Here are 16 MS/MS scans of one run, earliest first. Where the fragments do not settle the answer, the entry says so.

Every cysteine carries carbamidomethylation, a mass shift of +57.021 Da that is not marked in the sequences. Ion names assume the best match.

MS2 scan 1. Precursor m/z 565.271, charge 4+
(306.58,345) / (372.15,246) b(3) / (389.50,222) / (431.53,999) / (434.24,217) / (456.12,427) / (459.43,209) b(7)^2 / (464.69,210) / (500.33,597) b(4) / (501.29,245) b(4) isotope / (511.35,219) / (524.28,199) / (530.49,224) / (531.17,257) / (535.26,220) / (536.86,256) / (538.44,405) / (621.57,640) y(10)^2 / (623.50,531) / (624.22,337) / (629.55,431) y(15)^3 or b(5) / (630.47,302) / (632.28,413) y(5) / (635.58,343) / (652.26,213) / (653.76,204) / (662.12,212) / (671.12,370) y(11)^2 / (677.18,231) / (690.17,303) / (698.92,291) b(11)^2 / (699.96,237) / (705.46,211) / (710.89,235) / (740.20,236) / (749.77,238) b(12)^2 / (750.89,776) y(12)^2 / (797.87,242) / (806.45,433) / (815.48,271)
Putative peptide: NRTQEQCVHNETKNELEK at M+1
Confidence: 0.30
Could also be: NRTQEQCVHN(+0.98)ETKNELEK (0.20); NRTQEQ(+0.98)CVHNETKNELEK (0.15); N(+0.98)RTQEQCVHNETKNELEK (0.10)
Precursor neutral mass: 2257.055 Da (M+1 peak)

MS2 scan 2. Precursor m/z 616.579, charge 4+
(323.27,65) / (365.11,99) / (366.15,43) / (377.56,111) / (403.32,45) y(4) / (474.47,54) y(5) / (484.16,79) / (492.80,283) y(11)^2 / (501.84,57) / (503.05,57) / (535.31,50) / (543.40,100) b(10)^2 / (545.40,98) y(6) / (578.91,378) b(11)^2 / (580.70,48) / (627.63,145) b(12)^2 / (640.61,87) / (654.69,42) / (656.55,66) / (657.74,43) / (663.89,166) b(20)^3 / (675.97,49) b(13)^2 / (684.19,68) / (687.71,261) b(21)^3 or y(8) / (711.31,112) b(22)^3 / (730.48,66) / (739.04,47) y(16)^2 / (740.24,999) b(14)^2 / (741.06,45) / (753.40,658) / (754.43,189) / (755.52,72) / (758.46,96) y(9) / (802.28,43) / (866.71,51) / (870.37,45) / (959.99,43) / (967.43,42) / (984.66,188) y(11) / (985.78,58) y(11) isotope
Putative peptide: KTSDPTEKVVAPPQPEAAAAAAGQK at M+1
Confidence: 0.95
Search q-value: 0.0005
Precursor neutral mass: 2462.287 Da (M+1 peak)

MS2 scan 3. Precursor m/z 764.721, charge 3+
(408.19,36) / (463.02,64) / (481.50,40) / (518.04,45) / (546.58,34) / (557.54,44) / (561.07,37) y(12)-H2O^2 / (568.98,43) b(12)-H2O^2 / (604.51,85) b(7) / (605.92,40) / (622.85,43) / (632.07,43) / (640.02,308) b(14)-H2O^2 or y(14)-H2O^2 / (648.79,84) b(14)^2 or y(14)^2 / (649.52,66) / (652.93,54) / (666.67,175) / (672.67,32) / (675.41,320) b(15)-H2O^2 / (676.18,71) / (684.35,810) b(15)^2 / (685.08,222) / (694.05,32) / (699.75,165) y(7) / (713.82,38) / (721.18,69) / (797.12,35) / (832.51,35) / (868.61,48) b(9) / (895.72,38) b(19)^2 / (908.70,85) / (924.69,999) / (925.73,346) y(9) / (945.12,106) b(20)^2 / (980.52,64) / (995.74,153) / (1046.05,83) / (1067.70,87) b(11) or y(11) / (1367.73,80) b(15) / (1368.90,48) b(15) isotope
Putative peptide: AGHPPGSYTQASAAAPQ(+0.98)PVVASAR
Confidence: 0.40
Could also be: AGHPPGSYTQ(+0.98)ASAAAPQPVVASAR (0.30); AGHPPGSYTQASAAAPQPVVASAR at M+1 (0.10)
Precursor neutral mass: 2291.141 Da

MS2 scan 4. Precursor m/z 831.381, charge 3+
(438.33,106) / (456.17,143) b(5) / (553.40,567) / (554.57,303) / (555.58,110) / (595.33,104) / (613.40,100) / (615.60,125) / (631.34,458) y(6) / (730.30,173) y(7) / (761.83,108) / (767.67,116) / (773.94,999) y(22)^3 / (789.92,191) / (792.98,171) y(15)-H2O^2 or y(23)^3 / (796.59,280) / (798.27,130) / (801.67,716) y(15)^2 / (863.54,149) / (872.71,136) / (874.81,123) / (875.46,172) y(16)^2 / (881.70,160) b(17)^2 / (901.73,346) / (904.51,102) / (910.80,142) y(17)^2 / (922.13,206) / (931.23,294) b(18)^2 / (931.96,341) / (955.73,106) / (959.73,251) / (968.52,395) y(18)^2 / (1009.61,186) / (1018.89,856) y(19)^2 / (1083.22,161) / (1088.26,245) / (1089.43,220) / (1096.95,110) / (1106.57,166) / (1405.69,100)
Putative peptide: DGPGETDAFSN(+0.98)NEGKELVPSGENK
Confidence: 0.45
Could also be: DGPGETDAFSNN(+0.98)EGKELVPSGENK (0.45)
Precursor neutral mass: 2491.121 Da

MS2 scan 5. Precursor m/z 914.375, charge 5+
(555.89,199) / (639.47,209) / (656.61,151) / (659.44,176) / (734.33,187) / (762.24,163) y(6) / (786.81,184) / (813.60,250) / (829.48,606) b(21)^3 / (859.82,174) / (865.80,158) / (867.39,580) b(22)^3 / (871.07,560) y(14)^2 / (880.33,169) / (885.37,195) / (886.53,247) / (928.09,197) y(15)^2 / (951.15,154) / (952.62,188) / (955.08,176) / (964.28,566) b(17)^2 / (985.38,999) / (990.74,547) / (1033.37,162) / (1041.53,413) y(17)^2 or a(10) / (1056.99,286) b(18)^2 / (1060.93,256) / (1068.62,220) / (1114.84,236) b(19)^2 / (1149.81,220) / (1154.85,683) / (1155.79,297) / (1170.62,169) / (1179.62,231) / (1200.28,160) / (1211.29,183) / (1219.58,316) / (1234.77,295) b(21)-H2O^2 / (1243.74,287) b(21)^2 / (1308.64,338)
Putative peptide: SSQVDLSHSKQDEEQEVWDEEINNDDDDDCKDDEDEVR at M+1
Confidence: 0.40
Could also be: SSQVDLSHSKQDEEQEVWDEEINN(+0.98)DDDDDCKDDEDEVR (0.15); SSQVDLSHSKQDEEQEVWDEEIN(+0.98)NDDDDDCKDDEDEVR (0.15); SSQVDLSHSKQDEEQ(+0.98)EVWDEEINNDDDDDCKDDEDEVR (0.05)
Precursor neutral mass: 4566.839 Da (M+1 peak)

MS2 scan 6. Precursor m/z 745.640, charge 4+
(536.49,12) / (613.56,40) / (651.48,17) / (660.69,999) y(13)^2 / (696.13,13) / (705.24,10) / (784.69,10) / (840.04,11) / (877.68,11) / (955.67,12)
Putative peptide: SPGSPGVTGPSGKPGKPGDHGRPGPSGLKGEK
Confidence: 0.45
Could also be: FCLQYGAALIYTSVKEEKNLDLLYK (0.15)
Precursor neutral mass: 2978.531 Da

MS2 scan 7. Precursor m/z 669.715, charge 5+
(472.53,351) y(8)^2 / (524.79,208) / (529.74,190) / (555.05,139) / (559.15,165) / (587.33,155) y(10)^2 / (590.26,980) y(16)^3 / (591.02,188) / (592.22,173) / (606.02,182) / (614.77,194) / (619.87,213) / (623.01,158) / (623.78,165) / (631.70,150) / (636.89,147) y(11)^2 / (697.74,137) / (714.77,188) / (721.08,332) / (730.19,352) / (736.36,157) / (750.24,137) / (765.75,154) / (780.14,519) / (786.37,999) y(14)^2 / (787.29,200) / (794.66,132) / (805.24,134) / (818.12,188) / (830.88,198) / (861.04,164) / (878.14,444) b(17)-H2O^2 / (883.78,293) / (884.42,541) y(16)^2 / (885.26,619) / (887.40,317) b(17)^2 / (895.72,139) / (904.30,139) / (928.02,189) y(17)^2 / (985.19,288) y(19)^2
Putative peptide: LGDANNFHYTNQGGSPVIEGVDDAKEMAHTR at M+1
Confidence: 0.35
Could also be: LGDANNFHYTN(+0.98)QGGSPVIEGVDDAKEMAHTR (0.20); LGDANN(+0.98)FHYTNQGGSPVIEGVDDAKEMAHTR (0.15); LGDAN(+0.98)NFHYTNQGGSPVIEGVDDAKEMAHTR (0.15)
Precursor neutral mass: 3343.539 Da (M+1 peak)

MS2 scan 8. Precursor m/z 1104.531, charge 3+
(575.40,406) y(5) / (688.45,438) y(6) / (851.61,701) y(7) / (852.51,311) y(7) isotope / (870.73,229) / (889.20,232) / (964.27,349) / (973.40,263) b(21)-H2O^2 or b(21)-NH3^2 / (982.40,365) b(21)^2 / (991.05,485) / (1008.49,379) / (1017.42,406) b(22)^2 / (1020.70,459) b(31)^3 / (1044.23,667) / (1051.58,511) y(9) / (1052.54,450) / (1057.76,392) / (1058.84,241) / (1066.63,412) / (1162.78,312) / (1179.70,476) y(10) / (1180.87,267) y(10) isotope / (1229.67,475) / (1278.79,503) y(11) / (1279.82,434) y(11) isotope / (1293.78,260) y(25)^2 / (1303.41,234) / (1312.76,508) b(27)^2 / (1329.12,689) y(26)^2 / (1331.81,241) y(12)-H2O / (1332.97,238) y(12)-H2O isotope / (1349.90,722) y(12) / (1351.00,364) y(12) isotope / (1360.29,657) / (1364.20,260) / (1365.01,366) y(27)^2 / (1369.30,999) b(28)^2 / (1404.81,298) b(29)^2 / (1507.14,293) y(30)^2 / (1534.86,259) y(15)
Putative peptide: AEVNGLAAQ(+0.98)GKYEGSGEDGGAAVQSLYIANHAY
Confidence: 0.20
Could also be: AEVN(+0.98)GLAAQGKYEGSGEDGGAAVQSLYIANHAY (0.20); AEVNGLAAQGKYEGSGEDGGAAVQ(+0.98)SLYIANHAY (0.05)
Precursor neutral mass: 3310.571 Da

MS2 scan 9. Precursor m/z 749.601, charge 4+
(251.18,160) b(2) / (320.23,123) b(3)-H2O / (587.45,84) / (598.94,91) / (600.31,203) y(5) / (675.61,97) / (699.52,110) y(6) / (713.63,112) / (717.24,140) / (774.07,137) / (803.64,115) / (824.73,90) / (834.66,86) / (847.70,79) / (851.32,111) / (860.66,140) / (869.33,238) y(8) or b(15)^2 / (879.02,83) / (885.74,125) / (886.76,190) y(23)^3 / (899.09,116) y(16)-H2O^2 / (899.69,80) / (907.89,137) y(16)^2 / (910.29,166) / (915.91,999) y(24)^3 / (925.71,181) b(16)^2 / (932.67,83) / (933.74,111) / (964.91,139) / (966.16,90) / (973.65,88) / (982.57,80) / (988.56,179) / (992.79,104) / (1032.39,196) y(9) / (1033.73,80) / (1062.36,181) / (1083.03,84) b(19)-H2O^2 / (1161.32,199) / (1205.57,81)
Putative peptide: LHSYSSPTFCDHCGSLLYGLVHQGMK at M+1
Confidence: 0.85
Precursor neutral mass: 2994.375 Da (M+1 peak)

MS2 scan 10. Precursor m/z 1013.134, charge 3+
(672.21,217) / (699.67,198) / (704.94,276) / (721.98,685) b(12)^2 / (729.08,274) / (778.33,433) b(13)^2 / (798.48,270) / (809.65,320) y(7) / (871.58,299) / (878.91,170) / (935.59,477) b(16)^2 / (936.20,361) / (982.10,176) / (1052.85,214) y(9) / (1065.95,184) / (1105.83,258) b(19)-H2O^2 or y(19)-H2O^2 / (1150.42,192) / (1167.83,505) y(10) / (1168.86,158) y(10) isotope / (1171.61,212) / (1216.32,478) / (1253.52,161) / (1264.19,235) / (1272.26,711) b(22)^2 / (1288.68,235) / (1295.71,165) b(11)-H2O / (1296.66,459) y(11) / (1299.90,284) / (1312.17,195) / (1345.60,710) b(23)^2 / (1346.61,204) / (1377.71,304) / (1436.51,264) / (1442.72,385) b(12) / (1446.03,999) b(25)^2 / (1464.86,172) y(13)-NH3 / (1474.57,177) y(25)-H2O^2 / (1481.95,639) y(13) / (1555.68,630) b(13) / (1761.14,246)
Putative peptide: ALVLDCHYPEDEIGQEDDQSDIFSIK at M+1
Confidence: 0.85
Precursor neutral mass: 3036.380 Da (M+1 peak)

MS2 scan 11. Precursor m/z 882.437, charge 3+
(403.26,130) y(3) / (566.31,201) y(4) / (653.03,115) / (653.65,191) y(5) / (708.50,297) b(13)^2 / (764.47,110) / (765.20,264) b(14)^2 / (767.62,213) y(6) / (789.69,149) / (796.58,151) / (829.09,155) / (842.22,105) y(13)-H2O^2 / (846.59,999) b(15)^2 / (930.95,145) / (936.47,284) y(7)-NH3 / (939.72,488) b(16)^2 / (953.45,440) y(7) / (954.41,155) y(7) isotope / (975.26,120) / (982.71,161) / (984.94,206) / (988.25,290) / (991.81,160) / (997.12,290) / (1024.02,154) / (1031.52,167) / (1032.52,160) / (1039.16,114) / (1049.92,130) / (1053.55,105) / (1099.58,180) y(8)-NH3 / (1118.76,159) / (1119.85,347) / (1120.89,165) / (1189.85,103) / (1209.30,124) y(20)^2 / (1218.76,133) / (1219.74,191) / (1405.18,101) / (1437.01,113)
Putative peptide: NIIAHAPNLDNIELYWNSYNNR at M+1
Confidence: 0.70
Could also be: N(+0.98)IIAHAPNLDNIELYWNSYNNR (0.05); NIIAHAPNLDN(+0.98)IELYWNSYNNR (0.05)
Precursor neutral mass: 2644.289 Da (M+1 peak)

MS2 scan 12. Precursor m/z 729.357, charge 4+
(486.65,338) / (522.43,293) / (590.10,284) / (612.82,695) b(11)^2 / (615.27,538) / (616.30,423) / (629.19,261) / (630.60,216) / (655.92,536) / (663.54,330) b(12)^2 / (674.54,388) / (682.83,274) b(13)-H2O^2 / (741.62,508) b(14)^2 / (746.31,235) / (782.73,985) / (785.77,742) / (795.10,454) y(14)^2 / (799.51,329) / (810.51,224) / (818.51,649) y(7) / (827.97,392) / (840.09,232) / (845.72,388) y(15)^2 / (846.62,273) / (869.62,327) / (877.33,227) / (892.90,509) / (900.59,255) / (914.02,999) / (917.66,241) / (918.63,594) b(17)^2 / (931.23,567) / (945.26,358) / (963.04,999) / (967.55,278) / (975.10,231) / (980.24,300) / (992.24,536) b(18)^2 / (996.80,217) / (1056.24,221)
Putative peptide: AIHIALDCCGLTGVPEQFLTDTCPPK at M+1
Confidence: 0.60
Precursor neutral mass: 2913.399 Da (M+1 peak)

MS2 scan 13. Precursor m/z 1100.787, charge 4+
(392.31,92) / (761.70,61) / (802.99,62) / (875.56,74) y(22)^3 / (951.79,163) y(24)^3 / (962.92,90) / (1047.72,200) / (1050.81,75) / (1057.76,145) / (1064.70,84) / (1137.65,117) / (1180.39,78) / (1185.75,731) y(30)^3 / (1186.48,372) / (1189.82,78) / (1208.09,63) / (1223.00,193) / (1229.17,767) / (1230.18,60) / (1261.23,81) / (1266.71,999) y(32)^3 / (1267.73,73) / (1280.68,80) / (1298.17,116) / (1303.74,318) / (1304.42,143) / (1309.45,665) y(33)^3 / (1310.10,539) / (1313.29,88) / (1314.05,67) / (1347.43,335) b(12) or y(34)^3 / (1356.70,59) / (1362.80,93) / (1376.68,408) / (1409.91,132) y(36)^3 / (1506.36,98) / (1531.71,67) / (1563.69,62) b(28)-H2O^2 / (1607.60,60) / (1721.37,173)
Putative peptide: TATSLELEWDNSEAEVQEYKVEYSTLAGEQYHELLVPK at M+1
Confidence: 0.40
Could also be: TATSLELEWDNSEAEVQEYKVEYSTLAGEQ(+0.98)YHELLVPK (0.05); TATSLELEWDNSEAEVQ(+0.98)EYKVEYSTLAGEQYHELLVPK (0.05)
Precursor neutral mass: 4399.119 Da (M+1 peak)

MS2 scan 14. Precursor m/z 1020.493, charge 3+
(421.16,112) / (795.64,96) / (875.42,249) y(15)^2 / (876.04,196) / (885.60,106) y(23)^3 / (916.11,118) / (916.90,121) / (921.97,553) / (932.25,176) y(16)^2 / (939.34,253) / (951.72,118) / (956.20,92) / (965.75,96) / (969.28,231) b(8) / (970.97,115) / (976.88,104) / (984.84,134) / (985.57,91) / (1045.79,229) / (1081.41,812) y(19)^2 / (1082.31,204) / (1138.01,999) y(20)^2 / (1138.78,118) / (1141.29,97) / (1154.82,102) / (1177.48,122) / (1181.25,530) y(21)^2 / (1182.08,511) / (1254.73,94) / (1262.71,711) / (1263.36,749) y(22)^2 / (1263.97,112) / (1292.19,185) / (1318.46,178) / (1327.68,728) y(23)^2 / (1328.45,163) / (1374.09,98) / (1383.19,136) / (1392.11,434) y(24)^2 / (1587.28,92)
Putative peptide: NYQEYSLAN(+0.98)IIYYSLKESTTSEQSAR
Confidence: 0.45
Could also be: NYQEYSLANIIYYSLKESTTSEQ(+0.98)SAR (0.30)
Precursor neutral mass: 3058.457 Da

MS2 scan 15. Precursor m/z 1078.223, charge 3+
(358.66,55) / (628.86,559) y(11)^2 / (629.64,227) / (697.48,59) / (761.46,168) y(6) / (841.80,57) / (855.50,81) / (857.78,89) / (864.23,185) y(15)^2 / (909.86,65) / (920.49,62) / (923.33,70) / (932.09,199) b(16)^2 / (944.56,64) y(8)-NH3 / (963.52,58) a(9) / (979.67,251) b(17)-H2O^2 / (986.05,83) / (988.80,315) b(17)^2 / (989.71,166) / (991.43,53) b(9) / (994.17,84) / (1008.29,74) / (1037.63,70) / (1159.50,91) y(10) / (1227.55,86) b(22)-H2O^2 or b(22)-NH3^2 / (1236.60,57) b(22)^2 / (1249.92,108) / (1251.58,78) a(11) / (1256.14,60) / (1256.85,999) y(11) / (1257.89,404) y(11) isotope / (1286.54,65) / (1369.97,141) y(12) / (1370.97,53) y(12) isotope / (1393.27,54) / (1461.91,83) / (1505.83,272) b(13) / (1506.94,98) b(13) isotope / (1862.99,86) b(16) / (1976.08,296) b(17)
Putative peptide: AEDASKFELCQLLPLFLPPTTVPSECLR at M+1
Confidence: 0.90
Precursor neutral mass: 3231.647 Da (M+1 peak)

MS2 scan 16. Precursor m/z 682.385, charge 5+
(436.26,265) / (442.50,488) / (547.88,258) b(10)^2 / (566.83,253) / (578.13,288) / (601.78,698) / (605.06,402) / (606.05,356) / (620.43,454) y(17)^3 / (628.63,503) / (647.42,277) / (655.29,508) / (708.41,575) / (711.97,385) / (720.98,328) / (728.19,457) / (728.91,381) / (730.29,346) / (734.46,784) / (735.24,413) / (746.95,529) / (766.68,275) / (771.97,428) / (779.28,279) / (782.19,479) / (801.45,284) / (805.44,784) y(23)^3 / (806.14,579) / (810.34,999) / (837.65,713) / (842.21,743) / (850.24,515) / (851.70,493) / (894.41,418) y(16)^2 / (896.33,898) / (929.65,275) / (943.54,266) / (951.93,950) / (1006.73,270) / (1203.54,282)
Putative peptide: AVLSKEYGFVILTGAASFLMVTHLAIN(+0.98)VSKAR
Confidence: 0.30
Could also be: AVLSKEYGFVILTGAASFLMVTHLAINVSKAR at M+1 (0.05)
Precursor neutral mass: 3406.889 Da

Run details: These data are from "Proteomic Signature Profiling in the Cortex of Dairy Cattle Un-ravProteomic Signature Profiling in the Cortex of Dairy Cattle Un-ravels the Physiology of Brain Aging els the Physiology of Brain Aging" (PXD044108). The sample was obtained from Bos taurus. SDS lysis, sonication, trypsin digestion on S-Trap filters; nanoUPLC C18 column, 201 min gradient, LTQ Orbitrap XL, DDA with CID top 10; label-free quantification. Sample details: material: brain cortex; health: healthy; treatment: adult (7-12 years). Proteolysis was carried out with trypsin. Fragmentation was done with CID. MS2 resolution: low (0.5 m/z tolerance).